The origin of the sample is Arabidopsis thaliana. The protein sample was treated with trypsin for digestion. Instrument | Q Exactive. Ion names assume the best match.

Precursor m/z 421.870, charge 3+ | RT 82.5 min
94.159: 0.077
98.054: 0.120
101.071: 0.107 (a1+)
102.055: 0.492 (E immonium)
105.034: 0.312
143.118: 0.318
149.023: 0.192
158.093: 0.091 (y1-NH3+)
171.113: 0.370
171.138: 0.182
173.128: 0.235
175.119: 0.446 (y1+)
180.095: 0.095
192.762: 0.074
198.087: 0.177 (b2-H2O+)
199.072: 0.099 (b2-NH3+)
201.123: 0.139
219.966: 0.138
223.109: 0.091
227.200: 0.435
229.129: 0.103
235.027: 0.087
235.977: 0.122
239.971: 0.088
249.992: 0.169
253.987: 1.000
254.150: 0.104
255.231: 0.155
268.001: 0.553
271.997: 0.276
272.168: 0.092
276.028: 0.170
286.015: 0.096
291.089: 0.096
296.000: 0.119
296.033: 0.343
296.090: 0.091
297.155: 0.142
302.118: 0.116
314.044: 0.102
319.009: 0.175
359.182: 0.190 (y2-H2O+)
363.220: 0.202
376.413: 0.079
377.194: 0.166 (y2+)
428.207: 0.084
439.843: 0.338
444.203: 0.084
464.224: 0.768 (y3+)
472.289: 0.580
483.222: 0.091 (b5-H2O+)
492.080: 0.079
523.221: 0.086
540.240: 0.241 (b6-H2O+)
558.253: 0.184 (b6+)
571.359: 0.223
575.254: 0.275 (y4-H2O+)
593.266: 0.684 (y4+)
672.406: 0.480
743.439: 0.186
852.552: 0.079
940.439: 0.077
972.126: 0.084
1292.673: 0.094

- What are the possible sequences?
  QSLGDGLESW(ox)R - fairly confident

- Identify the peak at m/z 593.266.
  The peak at m/z 593.266 is the ion y4+, which here means the last 4 residues (ESWR), charge 1+.

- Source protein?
  Protein argonaute 1 (AGO1, O04379), residues 349 to 359 (shared; other genes: 2).

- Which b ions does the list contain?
  b6.